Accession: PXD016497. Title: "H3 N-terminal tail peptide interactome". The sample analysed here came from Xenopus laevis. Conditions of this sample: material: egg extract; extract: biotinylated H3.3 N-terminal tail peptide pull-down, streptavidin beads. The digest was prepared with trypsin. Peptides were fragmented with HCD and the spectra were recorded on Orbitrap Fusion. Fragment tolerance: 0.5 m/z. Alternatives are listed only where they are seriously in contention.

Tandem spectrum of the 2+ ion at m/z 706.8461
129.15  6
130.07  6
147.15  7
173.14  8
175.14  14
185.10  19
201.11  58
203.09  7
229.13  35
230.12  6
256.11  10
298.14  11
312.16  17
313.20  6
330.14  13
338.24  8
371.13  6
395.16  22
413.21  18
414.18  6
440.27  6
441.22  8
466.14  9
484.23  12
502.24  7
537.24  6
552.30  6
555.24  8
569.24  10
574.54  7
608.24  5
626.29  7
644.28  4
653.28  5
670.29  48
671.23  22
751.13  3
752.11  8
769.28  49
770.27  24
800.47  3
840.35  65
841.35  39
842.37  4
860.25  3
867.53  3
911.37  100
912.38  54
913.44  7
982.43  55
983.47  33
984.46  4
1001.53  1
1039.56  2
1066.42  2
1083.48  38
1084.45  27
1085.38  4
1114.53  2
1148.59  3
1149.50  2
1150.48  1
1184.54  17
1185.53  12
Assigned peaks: y1 = 175.14 | y2 = 338.24 | y3 = 441.22 | y4 = 569.24 | y5 = 670.29 | y6 = 769.28 | y7 = 840.35 | y8 = 911.37 | y9 = 982.43 | y10 = 1083.48 | y11 = 1184.54 | b2 = 229.13 | b3 = 330.14 | b5 = 502.24 | b7 = 644.28 | y4-NH3 = 552.30 | y5-NH3 = 653.28 | y10-NH3 = 1066.42 | b3-H2O = 312.16 | b4-H2O = 413.21 | b5-H2O = 484.23 | b6-H2O = 555.24 | b7-H2O = 626.29 | a2 = 201.11 | y5 M+1 = 671.23 | y6 M+1 = 770.27 | y7 M+1 = 841.35 | y8 M+1 = 912.38 | y9 M+1 = 983.47 | y10 M+1 = 1084.45 | y11 M+1 = 1185.53
Match: DLTTAAAVTQCYR - 99%
Mods: none
Share of listed intensity explained: 80%
Precursor neutral mass: 1411.678 Da
Residues the ladder does not order: D1-L2